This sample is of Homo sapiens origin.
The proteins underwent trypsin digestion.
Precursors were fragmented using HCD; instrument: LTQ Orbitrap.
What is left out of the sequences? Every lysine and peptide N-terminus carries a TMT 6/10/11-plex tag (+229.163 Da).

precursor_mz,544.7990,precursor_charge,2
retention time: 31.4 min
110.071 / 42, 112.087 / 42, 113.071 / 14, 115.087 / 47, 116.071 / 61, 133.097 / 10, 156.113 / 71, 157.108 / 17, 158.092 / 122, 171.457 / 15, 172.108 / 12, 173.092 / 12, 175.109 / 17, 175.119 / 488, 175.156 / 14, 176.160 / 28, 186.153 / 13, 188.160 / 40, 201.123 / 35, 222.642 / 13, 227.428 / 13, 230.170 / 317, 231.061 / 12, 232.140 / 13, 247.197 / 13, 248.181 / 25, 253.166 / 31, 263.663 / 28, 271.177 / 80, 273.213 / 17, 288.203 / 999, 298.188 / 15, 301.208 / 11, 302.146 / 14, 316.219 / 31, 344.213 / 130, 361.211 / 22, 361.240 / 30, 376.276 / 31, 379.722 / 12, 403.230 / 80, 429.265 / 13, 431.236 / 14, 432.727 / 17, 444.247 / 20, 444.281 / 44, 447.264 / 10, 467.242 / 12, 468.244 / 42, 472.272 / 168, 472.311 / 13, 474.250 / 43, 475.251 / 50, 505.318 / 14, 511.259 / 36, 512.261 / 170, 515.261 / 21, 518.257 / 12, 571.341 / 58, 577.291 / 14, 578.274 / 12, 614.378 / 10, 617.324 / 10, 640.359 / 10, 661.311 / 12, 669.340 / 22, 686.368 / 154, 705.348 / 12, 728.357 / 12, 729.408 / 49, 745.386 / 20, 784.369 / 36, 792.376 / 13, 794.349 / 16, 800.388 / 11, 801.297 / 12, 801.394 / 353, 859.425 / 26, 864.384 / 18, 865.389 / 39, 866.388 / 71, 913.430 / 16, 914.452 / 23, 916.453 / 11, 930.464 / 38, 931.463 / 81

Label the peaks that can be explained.
175.119 y(1), 288.203 y(2), 403.230 y(3), 518.257 y(4), 617.324 y(5), 745.386 y(6), 344.213 b(1), 472.272 b(2), 571.341 b(3), 686.368 b(4), 801.394 b(5), 157.108 y(1)-H2O, 158.092 y(1)-NH3, 271.177 y(2)-NH3, 728.357 y(6)-NH3, 669.340 b(4)-NH3, 784.369 b(5)-NH3, 316.219 a(1), 444.281 a(2), 231.061 internal DD, 112.087 imm(R-NH3), 230.170 cleaved tag

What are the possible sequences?
NQVDDIR [99%]

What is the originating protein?
Auxilin (DNAJC6, O75061), residues 89 to 95.

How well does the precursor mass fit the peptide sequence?
Expected m/z 544.7985; deviation +0.9 ppm.

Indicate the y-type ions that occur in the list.
y1, y2, y3, y4, y5 and y6.